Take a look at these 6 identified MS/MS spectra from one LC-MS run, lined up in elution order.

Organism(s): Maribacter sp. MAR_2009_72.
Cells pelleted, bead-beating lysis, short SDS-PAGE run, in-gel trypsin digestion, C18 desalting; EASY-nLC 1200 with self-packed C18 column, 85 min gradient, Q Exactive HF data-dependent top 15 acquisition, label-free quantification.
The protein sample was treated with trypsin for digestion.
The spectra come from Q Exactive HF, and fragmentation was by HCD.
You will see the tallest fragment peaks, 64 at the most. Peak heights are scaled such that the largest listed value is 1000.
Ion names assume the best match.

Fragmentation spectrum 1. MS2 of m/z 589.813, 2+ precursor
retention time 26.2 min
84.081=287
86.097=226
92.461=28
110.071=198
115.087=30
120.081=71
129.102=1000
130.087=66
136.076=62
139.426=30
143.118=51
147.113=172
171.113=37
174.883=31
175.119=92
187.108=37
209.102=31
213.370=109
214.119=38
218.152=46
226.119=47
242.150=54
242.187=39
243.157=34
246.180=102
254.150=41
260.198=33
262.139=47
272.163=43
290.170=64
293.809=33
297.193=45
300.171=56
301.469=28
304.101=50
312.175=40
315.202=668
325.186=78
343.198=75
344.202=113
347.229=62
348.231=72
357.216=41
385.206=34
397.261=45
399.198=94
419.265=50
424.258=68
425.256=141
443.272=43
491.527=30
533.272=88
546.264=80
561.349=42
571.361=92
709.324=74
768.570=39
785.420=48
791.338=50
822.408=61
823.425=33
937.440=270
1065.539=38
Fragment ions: 147.113 y1 | 262.139 y2 | 399.198 y3 | 546.264 y4 | 709.324 y5 | 822.408 y6 | 937.440 y7 | 1065.539 y8 | 533.272 y8++ | 242.187 b2 | 357.216 b3 | 129.102 y1-H2O | 130.087 y1-NH3 | 84.081 imm(K-NH3) | 86.097 imm(L/I) | 110.071 imm(H) | 120.081 imm(F) | 136.076 imm(Y)
Top candidate: IKDIYFHDK
Confidence: 99%
Next best: none
Cleavages seen: 8 of 8
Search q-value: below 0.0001

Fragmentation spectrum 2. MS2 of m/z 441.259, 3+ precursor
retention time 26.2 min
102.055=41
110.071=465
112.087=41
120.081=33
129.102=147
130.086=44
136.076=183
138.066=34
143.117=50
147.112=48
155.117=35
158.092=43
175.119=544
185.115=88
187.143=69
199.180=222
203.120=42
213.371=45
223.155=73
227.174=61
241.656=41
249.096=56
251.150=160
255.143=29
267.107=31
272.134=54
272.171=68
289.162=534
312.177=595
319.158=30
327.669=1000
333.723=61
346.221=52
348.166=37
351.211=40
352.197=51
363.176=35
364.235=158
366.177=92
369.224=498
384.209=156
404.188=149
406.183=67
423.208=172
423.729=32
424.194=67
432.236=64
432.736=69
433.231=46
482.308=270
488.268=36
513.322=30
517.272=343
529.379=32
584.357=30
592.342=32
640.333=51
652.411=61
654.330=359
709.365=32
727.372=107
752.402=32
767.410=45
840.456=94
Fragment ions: 175.119 y1 | 272.171 y2 | 369.224 y3 | 185.115 y3++ | 482.308 y4 | 241.656 y4++ | 652.411 y6 | 727.372 b8 | 840.456 b9 | 158.092 y1-NH3 | 255.143 y2-NH3 | 351.211 y3-H2O | 352.197 y3-NH3 | 709.365 b8-H2O | 102.055 imm(E) | 112.087 imm(R-NH3)
Top candidate: AKEQAAAGILPPR
Confidence: 99%
Next best: none
Cleavages seen: 6 of 12
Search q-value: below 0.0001

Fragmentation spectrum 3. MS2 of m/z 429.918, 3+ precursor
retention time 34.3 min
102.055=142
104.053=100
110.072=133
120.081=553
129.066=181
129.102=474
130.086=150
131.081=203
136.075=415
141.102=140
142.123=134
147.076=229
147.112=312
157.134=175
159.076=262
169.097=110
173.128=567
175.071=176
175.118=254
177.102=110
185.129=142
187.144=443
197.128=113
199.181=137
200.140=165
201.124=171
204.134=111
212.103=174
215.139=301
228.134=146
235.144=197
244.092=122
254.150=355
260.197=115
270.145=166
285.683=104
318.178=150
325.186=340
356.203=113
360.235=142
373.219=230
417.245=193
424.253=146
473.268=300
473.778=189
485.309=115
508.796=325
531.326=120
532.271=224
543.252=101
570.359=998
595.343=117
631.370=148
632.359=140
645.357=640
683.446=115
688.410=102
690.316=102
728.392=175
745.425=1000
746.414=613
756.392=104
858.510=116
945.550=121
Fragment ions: 175.118 y1 | 360.235 y3 | 688.410 y6 | 745.425 y7 | 373.219 y7++ | 858.510 y8 | 945.550 y9 | 508.796 y10++ | 159.076 b2 | 254.150 b3-H2O | 325.186 b4-H2O | 131.081 a2
Top candidate: ASLASIGSQIGKR
Confidence: 99%
Next best: none
Cleavages seen: 8 of 12
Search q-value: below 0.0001

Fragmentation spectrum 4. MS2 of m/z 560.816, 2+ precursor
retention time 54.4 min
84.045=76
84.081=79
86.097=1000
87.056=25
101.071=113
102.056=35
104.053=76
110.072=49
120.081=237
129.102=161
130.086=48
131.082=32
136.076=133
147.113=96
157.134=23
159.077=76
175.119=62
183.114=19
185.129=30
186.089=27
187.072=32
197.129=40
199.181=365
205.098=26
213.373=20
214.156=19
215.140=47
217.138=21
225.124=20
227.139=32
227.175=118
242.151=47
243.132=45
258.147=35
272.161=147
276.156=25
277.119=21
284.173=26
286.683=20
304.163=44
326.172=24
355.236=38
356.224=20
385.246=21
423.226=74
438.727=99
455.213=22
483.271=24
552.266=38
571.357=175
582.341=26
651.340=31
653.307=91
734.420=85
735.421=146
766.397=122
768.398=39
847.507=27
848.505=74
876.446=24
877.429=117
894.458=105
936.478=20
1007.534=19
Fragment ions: 147.113 y1 | 276.156 y2 | 423.226 y3 | 552.266 y4 | 766.397 y6 | 894.458 y7 | 1007.534 y8 | 227.175 b2 | 355.236 b3 | 129.102 y1-H2O | 130.086 y1-NH3 | 258.147 y2-H2O | 876.446 y7-H2O | 877.429 y7-NH3 | 438.727 y7-H2O++ | 199.181 a2 | 197.129 internal LT-H2O | 214.156 internal LQ-CO | 215.140 internal LT | 242.151 internal LQ | 277.119 internal EF | 84.045 imm(E-H2O) | 84.081 imm(K-NH3) | 86.097 imm(L/I) | 101.071 imm(Q) | 102.056 imm(E) | 120.081 imm(F)
Top candidate: LLQLTEFEK
Confidence: 99%
Next best: none
Cleavages seen: 7 of 8
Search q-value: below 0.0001
Looks chimeric with: SALLYPLSVR, charge 2, m/z 559.83; its peaks: 159.077 b2 | 175.119 y1 | 272.161 b3 | 385.246 b4 | 571.357 y5 | 734.420 y6 | 847.507 y7

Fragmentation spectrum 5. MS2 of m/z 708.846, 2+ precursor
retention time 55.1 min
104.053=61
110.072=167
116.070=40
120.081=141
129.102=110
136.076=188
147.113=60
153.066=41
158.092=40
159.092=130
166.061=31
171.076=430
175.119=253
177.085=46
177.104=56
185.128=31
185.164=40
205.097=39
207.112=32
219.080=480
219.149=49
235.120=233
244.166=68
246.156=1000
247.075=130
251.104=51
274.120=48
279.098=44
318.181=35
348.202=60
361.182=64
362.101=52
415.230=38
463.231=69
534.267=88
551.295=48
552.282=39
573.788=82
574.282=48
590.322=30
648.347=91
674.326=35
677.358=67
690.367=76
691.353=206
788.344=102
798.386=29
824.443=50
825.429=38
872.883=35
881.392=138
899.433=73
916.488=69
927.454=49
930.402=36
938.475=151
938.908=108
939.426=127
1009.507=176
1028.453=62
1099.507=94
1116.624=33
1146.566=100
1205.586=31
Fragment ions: 175.119 y1 | 534.267 y4 | 798.386 y6 | 899.433 y7 | 1028.453 y8 | 1099.507 y9 | 205.097 b2 | 318.181 b3 | 158.092 y1-NH3 | 177.104 a2 | 104.053 imm(M) | 120.081 imm(F) | 136.076 imm(Y)
Top candidate: GFIAETTYEMVR
Confidence: 99%
Next best: none
Cleavages seen: 7 of 11
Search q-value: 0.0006

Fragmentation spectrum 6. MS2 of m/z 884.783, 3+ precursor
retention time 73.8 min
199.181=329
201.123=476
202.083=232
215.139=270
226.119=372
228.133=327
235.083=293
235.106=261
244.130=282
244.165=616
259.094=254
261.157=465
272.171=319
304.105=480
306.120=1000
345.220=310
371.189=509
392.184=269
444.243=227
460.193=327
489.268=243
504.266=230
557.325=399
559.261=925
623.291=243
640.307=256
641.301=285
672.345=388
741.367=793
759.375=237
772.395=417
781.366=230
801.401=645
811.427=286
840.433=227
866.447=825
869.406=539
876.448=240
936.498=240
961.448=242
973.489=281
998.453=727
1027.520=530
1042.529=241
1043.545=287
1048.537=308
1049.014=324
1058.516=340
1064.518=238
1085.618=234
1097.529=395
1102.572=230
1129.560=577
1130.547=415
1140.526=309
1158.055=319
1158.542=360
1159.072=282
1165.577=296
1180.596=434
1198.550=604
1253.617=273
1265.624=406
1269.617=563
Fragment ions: 504.266 y4 | 869.406 y7 | 998.453 y8 | 1097.529 y9 | 1198.550 y10 | 1269.617 y11 | 201.123 b2 | 444.243 b4 | 557.325 b5 | 1253.617 b23++ | 1130.547 b21-H2O++
Top candidate: ISDKLGIEKGDVQATVESFMEEVK
Confidence: 90%
Next best: none
Cleavages seen: 10 of 23
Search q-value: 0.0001